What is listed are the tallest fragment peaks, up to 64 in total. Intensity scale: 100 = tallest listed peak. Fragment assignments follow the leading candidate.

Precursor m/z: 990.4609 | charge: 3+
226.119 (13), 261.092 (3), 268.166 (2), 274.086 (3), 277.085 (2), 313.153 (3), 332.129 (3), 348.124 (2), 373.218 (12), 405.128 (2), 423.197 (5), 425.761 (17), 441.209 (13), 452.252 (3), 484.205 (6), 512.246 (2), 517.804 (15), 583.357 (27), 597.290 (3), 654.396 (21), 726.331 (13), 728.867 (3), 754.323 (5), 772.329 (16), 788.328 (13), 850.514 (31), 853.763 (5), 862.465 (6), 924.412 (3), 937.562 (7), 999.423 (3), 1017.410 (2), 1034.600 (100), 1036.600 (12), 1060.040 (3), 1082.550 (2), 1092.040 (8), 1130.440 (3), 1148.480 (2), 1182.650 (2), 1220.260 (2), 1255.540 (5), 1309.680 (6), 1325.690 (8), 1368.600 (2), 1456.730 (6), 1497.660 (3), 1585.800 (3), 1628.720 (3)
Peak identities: y3 +PTR = 373.218, y5 +PL = 583.357, y6 +A = 654.396, y8 +PV = 850.514, y8^2+ = 425.761, y9 +S = 937.562, y10 +P = 1034.600, y10^2+ = 517.804, y13 +GSM[+15.9949] = 1325.690, b2 +EM = 261.092, b3 +A = 332.129, b7 = 772.329, b11 = 1255.540, b12 +L = 1368.600, b13 +E = 1497.660, b7-18 = 754.323, int(PQ) = 226.119, int(PVA) = 268.166, int(EM[+15.9949]) = 277.085, int(PQS) = 313.153, int(PQSQ) = 441.209, int(PSPVA) = 452.252, int(PQEE) = 484.205, int(PQEEL) = 597.290, int(PQEELE) = 726.331
Best hit: EMAPQSQPQEELEM[+15.9949]GSM[+15.9949]PSPVAPLPTR [high]
Chemical formula: C124H201N33O45S3
Mass error: -0.3 ppm
Explained intensity: 77%
Bonds covered: 13 of 26
Source protein: Potassium voltage-gated channel subfamily B member 1 (Kcnb1, Q03717)
Protein positions: 549-575
Stretches of unproven order: E1-M2, P4-Q7, P8-E11, G15-M17, P20-V21, P23-L24, P25-R27

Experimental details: Sample organism: Mus musculus. The proteins were cleaved with trypsin. The mass spectrometer was Q Exactive.